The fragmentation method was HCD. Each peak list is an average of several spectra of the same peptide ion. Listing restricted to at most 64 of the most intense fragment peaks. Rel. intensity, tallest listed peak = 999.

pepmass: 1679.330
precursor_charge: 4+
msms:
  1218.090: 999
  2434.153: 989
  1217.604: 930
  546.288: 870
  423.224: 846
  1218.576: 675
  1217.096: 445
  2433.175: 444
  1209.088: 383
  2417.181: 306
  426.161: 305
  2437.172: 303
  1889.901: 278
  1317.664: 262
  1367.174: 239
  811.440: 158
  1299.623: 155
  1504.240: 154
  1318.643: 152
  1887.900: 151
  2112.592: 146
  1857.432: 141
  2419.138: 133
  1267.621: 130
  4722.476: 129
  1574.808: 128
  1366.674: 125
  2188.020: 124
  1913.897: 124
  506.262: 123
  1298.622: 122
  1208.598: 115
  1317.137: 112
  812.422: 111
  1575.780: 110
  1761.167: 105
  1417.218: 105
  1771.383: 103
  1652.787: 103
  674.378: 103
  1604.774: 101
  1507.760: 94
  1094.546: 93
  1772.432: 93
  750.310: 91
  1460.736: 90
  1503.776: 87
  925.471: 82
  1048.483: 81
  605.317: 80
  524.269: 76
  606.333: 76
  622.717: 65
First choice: DYFPEPVTVSWNSGALTSGVHTFPAVLQSSGLYSLSSVVTVPSSSLGTQ[+0.9840]TYIC[+57.0215]NVNHKPSNTK
Certainty: 30%
Lower-ranked matches: DYFPEPVTVSWNSGALTSGVHTFPAVLQSSGLYSLSSVVTVPSSSLGTQTYIC[+57.0215]N[+0.9840]VNHKPSNTK (10%); DYFPEPVTVSWNSGALTSGVHTFPAVLQ[+0.9840]SSGLYSLSSVVTVPSSSLGTQTYIC[+57.0215]NVNHKPSNTK (5%); DYFPEPVTVSWN[+0.9840]SGALTSGVHTFPAVLQSSGLYSLSSVVTVPSSSLGTQTYIC[+57.0215]NVNHKPSNTK (5%); other (50%)
These differ only in where the modification sits.
Annotation (best match):
423.22,internal PEPV
426.16,b3
524.27,internal PEPVT
546.29,y5
674.38,y6
811.44,y7
925.47,y8
1048.48,b9
1208.60,y22-18^2
1209.09,y22-17^2
1217.60,y22^2
1218.09,y22^2 13C
1218.58,y22^2 13C2
1298.62,y11
1299.62,y11 13C
1317.66,y24^2
1367.17,y25^2
1503.78,y28^2
1574.81,y13
1857.43,y35^2
1887.90,y16-18
1889.90,b36-17^2
2417.18,y22-17
2434.15,y22